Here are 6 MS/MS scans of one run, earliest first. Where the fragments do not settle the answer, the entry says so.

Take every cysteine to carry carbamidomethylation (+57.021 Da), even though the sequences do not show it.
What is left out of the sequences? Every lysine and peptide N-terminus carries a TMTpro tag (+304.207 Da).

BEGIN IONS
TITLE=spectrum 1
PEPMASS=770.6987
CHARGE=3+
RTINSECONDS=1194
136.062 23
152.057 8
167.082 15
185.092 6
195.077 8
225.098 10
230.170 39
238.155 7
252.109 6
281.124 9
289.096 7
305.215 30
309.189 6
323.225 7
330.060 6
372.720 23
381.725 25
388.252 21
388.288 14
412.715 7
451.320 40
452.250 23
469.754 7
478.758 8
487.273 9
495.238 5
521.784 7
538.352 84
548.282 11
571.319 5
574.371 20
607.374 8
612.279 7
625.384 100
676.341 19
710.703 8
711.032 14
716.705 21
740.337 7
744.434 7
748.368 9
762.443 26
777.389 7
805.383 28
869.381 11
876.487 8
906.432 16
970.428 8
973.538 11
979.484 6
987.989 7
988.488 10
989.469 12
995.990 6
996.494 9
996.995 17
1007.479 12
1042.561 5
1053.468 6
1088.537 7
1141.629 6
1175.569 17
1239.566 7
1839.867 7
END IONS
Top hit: M[+15.9949]CQETTVS[+79.9663]PNHSSK - confident
Precursor error: +2.8 ppm; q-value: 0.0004; Protein match: Hemogen (Hemgn, Q9ERZ0)
Assigned peaks: 225.098 is internal HS, 252.109 is internal NH, 289.096 is internal CQ, 305.215 is cleaved tag, 372.720 is y4-H2O 2+, 381.725 is y4 2+, 451.320 is y1, 452.250 is b1, 478.758 is y6-NH3 2+, 487.273 is y6 2+, 521.784 is y7-H3PO4 2+, 538.352 is y2, 548.282 is b2-CH4SO, 571.319 is y8-H3PO4 2+, 607.374 is y3-H2O, 612.279 is b2, 625.384 is y3, 676.341 is b3-CH4SO, 740.337 is b3, 744.434 is y4-H2O, 762.443 is y4, 805.383 is b4-CH4SO, 869.381 is b4, 876.487 is y5, 906.432 is b5-CH4SO, 970.428 is b5, 973.538 is y6, 1007.479 is b6-CH4SO, 1042.561 is y7-H3PO4, 1053.468 is b6-H2O, 1141.629 is y8-H3PO4, 1239.566 is b8-H3PO4

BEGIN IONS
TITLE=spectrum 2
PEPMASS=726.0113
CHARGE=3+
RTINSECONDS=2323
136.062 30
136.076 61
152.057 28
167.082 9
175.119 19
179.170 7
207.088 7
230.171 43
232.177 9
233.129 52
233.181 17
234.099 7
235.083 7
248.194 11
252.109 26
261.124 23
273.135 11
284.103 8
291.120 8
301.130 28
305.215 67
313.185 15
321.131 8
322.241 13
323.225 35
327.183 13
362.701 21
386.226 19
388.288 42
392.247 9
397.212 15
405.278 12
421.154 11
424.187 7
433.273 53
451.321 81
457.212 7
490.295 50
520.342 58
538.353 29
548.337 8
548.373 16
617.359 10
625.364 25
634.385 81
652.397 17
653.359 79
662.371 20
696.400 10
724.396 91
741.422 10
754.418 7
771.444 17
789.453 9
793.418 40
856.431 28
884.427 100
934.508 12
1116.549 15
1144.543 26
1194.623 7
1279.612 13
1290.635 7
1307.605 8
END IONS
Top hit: QGYACPYYHNS[+79.9663]K - confident
Precursor error: +0.7 ppm; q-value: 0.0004; Protein match: RING finger protein unkempt homolog (Unk, Q8BL48)
Assigned peaks: 136.076 is Y immonium, 233.129 is internal PY-CO, 252.109 is internal HN, 261.124 is internal PY, 273.135 is internal YH-CO, 301.130 is internal YH, 305.215 is cleaved tag, 386.226 is y4-H3PO4 2+, 405.278 is a1, 421.154 is internal CPY, 424.187 is internal PYY, 433.273 is b1, 451.321 is y1, 490.295 is b2, 520.342 is y2-H3PO4, 625.364 is a3, 634.385 is y3-H3PO4, 653.359 is b3, 696.400 is a4, 724.396 is b4, 771.444 is y4-H3PO4, 856.431 is a5, 884.427 is b5, 934.508 is y5-H3PO4, 1116.549 is a7, 1144.543 is b7, 1194.623 is y7-H3PO4, 1279.612 is a8, 1307.605 is b8

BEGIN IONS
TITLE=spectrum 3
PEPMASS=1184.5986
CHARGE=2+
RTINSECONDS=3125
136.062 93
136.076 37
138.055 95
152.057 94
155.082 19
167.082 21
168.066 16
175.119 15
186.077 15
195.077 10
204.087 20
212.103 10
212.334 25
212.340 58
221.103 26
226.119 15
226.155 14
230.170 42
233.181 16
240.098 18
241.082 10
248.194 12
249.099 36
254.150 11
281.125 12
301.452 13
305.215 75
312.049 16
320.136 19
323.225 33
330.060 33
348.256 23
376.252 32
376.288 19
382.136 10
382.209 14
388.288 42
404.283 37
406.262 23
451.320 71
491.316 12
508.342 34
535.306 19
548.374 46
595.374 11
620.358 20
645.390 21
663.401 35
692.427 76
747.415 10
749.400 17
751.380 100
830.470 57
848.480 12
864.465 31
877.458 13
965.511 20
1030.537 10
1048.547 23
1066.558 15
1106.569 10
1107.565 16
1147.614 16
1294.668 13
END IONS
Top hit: TETDITTVEQSS[+79.9663]PSGK - likely; or TETDITTVEQS[+79.9663]SPSGK - unlikely
Localization is not certain.
Protein match: Biorientation of chromosomes in cell division protein 1-like 1 (Bod1l, E9Q6J5)
Assigned peaks (first sequence): 305.215 is cleaved tag, 406.262 is b1, 451.320 is y1, 491.316 is y2-NH3, 508.342 is y2, 535.306 is b2, 595.374 is y3, 692.427 is y4, 751.380 is b4, 848.480 is y6-H3PO4, 864.465 is b5, 965.511 is b6, 1048.547 is b7-H2O, 1066.558 is b7, 1147.614 is b8-H2O, 1294.668 is b9

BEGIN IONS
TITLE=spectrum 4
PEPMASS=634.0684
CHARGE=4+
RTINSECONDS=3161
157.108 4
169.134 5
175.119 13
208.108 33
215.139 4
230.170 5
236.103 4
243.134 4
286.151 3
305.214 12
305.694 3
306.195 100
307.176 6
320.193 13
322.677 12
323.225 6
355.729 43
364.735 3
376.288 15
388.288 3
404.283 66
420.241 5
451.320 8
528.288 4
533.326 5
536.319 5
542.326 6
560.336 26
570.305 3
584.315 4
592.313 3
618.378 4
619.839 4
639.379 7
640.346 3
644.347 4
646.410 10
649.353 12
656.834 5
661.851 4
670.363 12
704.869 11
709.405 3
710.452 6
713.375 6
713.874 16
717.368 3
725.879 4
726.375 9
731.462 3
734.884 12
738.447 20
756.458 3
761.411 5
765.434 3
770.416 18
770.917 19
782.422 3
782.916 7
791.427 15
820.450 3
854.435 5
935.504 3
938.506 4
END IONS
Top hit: VSS[+79.9663]PVLETVQQRT[+79.9663]PSRER - probable
Precursor error: +0.9 ppm; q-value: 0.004; Protein match: Serine/arginine repetitive matrix protein 2 (Srrm2, Q8BTI8)
Assigned peaks: 157.108 is y1-H2O, 175.119 is y1, 286.151 is y2-H2O, 305.214 is cleaved tag, 322.677 is y5 2+, 376.288 is a1, 404.283 is b1, 560.336 is b3-H3PO4, 570.305 is y9-H3PO4 2+, 619.839 is y10-H3PO4 2+, 644.347 is y5, 670.363 is y11-H3PO4 2+, 734.884 is y12-H3PO4 2+, 756.458 is b5-H3PO4, 791.427 is y13-H3PO4 2+, 854.435 is b5

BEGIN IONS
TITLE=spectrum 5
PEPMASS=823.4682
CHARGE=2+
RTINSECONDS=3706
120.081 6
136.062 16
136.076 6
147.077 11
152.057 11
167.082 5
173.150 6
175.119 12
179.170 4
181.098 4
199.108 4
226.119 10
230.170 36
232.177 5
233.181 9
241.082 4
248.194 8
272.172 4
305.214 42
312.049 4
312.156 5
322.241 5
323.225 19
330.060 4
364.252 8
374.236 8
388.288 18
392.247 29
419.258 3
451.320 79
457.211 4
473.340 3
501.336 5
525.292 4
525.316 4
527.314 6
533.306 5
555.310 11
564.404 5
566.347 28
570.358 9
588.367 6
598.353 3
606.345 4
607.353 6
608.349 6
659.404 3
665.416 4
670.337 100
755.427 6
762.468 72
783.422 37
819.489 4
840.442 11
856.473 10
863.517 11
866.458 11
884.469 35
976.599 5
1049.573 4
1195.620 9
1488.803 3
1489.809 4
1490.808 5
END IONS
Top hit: SYDLTPVDK - confident
Precursor error: -0.1 ppm; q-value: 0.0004; Protein match: Sec1 family domain-containing protein 1 (Scfd1, Q8BRF7)
Assigned peaks: 136.076 is Y immonium, 181.098 is internal TP-H2O, 199.108 is internal TP, 305.214 is cleaved tag, 312.156 is internal PVD, 364.252 is a1, 392.247 is b1, 451.320 is y1, 527.314 is a2, 555.310 is b2, 566.347 is y2, 665.416 is y3, 670.337 is b3, 755.427 is a4, 762.468 is y4, 783.422 is b4, 856.473 is a5, 863.517 is y5, 866.458 is b5-H2O, 884.469 is b5, 976.599 is y6, 1195.620 is b8

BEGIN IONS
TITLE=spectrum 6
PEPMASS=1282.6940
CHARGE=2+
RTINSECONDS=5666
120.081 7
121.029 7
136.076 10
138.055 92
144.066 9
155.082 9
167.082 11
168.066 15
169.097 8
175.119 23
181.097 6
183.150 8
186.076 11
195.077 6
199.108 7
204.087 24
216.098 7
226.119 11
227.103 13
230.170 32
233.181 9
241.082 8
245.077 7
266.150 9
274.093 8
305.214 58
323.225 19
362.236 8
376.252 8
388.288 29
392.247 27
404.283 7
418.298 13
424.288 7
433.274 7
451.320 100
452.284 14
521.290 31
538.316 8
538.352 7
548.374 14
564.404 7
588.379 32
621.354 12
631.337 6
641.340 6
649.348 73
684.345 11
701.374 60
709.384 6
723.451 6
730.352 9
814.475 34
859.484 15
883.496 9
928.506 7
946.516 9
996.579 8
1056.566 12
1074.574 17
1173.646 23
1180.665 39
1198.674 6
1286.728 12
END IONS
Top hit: SEQPLSQVLPSLS[+79.9663]PEHK - probable
Precursor error: +7.4 ppm; Protein match: Serine/arginine repetitive matrix protein 2 (Srrm2, Q8BTI8)
Assigned peaks: 199.108 is internal PE-CO, 216.098 is internal SQ, 226.119 is internal QP, 227.103 is internal PE, 305.214 is cleaved tag, 392.247 is b1, 451.320 is y1, 521.290 is b2, 588.379 is y2, 621.354 is a3, 631.337 is b3-H2O, 649.348 is b3, 814.475 is y4, 859.484 is b5, 883.496 is y5-H3PO4, 928.506 is b6-H2O, 946.516 is b6, 996.579 is y6-H3PO4, 1056.566 is b7-H2O, 1074.574 is b7, 1173.646 is b8, 1180.665 is y8-H3PO4, 1286.728 is b9

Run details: Sample origin: Mus musculus. Cells were lysed, digested, desalted and labelled with TMT16, then pooled. The pool was separated by high-pH HPLC into 40 fractions concatenated to 20. Phosphopeptides were enriched with TiO2 and analysed on a Q Exactive HF. The sample: run type: fraction series; material: leukemia cells from xenograft; health: CRLF2-rearranged Ph-like B-cell acute lymphoblastic leukemia; treatment: ruxolitinib in vivo; extract: TiO2 phosphopeptide enrichment; mixed channels: ruxolitinib 0, 3, 7, 28, 56 days in two xenograft models; fraction: 11. Digested with trypsin. Measured on Q Exactive HF (HCD).